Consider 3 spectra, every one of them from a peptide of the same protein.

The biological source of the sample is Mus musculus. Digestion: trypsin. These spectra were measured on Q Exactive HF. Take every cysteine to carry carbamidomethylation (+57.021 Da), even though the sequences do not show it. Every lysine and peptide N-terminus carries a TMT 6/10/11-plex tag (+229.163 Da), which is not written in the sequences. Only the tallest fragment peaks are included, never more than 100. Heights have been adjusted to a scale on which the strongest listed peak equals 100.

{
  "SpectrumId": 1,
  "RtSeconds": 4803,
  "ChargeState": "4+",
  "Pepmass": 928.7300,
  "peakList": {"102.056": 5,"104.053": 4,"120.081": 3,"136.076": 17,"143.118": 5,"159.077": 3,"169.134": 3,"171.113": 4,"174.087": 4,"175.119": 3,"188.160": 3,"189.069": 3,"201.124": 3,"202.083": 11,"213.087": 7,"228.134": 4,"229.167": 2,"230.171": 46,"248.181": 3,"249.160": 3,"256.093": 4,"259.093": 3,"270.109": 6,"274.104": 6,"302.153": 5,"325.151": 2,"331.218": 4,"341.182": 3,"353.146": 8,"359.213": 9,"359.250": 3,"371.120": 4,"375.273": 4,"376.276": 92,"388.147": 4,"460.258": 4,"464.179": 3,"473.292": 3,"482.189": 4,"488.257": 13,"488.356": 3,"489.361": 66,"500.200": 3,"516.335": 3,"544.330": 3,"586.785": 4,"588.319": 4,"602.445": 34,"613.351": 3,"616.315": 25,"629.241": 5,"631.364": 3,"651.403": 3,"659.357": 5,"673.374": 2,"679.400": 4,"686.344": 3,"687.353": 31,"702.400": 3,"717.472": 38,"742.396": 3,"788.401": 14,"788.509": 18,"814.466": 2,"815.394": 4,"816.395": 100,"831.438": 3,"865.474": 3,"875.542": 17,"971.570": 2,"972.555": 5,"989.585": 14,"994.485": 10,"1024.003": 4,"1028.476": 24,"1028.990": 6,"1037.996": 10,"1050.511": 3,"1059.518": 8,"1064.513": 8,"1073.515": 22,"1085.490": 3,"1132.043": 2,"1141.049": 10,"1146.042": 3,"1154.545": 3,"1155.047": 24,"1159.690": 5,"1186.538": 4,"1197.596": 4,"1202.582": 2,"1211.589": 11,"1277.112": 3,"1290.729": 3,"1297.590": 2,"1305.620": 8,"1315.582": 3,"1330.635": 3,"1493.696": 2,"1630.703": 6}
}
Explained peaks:
376.276 → y1
489.361 → y2
602.445 → y3
717.472 → y4
788.509 → y5
875.542 → y6
989.585 → y7
1159.690 → y9
1290.729 → y10
359.213 → b1
488.257 → b2
616.315 → b3
687.353 → b4
816.395 → b5
1028.476 → b7
1085.490 → b8
1186.538 → b9
1315.582 → b10
1630.703 → b13
994.485 → b14 2+
1037.996 → b15 2+
1073.515 → b16 2+
1155.047 → b17 2+
1211.589 → b18 2+
1277.112 → b19 2+
1305.620 → b20 2+
359.250 → y1-NH3
971.570 → y7-H2O
972.555 → y7-NH3
1028.990 → b15-H2O 2+
1064.513 → b16-H2O 2+
1146.042 → b17-H2O 2+
1202.582 → b18-H2O 2+
331.218 → a1
460.258 → a2
588.319 → a3
659.357 → a4
788.401 → a5
143.118 → int. GL-CO
159.077 → int. GT
171.113 → int. GL
174.087 → int. NS-CO
189.069 → int. MG
202.083 → int. NS
213.087 → int. PD
228.134 → int. LN
256.093 → int. DGT-H2O
259.093 → int. EE
270.109 → int. PDG
274.104 → int. DGT
302.153 → int. LMG
388.147 → int. NSAD
473.292 → int. DK
500.200 → int. PDGTE
516.335 → int. KSA
544.330 → int. ADK
629.241 → int. PDGTEE
631.364 → int. ADKS
673.374 → int. EADK
679.400 → int. KSAY
102.056 → immonium E
104.053 → immonium M
136.076 → immonium Y
230.171 → cleaved tag
Best candidate: EEQAEPDGTEEADKSAYLMGLNSADLLK
Probability correct: 99%

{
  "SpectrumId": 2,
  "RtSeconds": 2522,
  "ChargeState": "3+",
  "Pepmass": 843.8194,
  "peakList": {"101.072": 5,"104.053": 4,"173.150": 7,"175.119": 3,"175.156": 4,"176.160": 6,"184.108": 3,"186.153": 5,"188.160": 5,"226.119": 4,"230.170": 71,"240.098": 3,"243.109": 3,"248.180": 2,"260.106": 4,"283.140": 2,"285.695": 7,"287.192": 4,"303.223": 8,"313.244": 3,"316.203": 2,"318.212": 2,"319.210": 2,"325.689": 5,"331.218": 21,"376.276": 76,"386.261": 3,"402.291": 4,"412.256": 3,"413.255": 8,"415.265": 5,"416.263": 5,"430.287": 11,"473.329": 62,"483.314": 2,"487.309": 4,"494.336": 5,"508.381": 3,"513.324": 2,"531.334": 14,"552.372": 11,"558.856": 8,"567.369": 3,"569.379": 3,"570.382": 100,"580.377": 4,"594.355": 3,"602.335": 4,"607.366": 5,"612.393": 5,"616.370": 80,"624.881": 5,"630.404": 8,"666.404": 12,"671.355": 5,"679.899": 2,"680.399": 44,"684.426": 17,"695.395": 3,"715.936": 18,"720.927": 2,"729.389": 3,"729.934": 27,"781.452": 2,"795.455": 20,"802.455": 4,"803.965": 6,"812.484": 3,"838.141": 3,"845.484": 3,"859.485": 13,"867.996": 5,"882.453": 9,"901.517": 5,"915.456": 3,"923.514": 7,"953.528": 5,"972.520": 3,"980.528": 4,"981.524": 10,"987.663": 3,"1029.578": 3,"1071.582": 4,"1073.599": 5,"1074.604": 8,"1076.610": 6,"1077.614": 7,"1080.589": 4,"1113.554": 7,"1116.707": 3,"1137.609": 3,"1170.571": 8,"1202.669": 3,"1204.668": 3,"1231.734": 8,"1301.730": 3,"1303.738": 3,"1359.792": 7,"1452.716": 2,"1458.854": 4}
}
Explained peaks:
376.276 → y1
473.329 → y2
570.382 → y3
285.695 → y3 2+
684.426 → y4
812.484 → y5
1071.582 → y7
331.218 → b1
430.287 → b2
531.334 → b3
630.404 → b4
987.663 → b5
494.336 → b5 2+
1116.707 → b6
558.856 → b6 2+
1231.734 → b7
616.370 → b7 2+
1359.792 → b8
680.399 → b8 2+
1458.854 → b9
729.934 → b9 2+
795.455 → b10 2+
859.485 → b11 2+
923.514 → b12 2+
980.528 → b13 2+
552.372 → y3-H2O
513.324 → b3-H2O
612.393 → b4-H2O
607.366 → b7-H2O 2+
720.927 → b9-H2O 2+
303.223 → a1
402.291 → a2
838.141 → parent-NH3 3+
243.109 → int. QN
260.106 → int. MQ
487.309 → int. KE
602.335 → int. KED
101.072 → immonium Q
104.053 → immonium M
230.170 → cleaved tag
Best candidate: TVTVKEDQVMQQNPPK
Probability correct: 99%

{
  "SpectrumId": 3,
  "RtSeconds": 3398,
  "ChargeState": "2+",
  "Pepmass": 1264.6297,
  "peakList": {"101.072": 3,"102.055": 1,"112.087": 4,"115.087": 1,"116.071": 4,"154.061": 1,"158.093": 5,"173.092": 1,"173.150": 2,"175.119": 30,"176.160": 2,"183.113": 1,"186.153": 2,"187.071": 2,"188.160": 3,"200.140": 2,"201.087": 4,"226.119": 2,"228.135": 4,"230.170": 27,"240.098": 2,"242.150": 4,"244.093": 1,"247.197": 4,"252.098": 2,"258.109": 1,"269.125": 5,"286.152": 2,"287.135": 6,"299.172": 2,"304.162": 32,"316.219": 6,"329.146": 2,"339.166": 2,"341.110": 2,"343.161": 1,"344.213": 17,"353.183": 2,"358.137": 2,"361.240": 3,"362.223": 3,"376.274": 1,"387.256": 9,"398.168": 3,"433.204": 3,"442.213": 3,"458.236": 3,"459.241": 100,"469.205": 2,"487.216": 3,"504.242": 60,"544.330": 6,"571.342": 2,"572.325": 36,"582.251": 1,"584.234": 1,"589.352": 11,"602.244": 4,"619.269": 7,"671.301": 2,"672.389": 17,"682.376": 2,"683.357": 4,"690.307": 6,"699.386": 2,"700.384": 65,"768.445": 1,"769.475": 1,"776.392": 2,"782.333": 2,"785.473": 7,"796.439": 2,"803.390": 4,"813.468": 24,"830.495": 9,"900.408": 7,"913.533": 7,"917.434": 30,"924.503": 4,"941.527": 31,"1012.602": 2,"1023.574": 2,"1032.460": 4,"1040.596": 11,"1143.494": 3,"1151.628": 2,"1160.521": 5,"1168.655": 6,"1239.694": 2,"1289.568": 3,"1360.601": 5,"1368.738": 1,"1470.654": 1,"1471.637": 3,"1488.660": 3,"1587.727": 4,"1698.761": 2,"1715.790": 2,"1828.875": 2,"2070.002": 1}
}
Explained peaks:
175.119 → y1
304.162 → y2
433.204 → y3
504.242 → y4
619.269 → y5
690.307 → y6
803.390 → y7
917.434 → y8
1032.460 → y9
1160.521 → y10
1289.568 → y11
1360.601 → y12
1488.660 → y13
1587.727 → y14
1715.790 → y15
1828.875 → y16
2070.002 → y18
344.213 → b1
459.241 → b2
572.325 → b3
700.384 → b4
813.468 → b5
941.527 → b6
1040.596 → b7
1168.655 → b8
1239.694 → b9
1368.738 → b10
158.093 → y1-NH3
286.152 → y2-H2O
287.135 → y2-NH3
487.216 → y4-NH3
602.244 → y5-NH3
900.408 → y8-NH3
1143.494 → y10-NH3
1470.654 → y13-H2O
1471.637 → y13-NH3
1698.761 → y15-NH3
442.213 → b2-NH3
682.376 → b4-H2O
683.357 → b4-NH3
796.439 → b5-NH3
924.503 → b6-NH3
1023.574 → b7-NH3
1151.628 → b8-NH3
316.219 → a1
544.330 → a3
672.389 → a4
785.473 → a5
913.533 → a6
1012.602 → a7
173.092 → int. AE-CO
187.071 → int. AD
200.140 → int. QV-CO
201.087 → int. AE
228.135 → int. QV
240.098 → int. EQ-H2O
242.150 → int. LQ
244.093 → int. QD
258.109 → int. EQ
299.172 → int. VQA
329.146 → int. QAE
343.161 → int. DNL
358.137 → int. QDN
101.072 → immonium Q
102.055 → immonium E
112.087 → immonium R-NH3
230.170 → cleaved tag
Best candidate: NDLQLQVQAEQDNLADAEER
Probability correct: 99%

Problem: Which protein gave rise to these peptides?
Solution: Myosin-7 (Myh7, Q91Z83).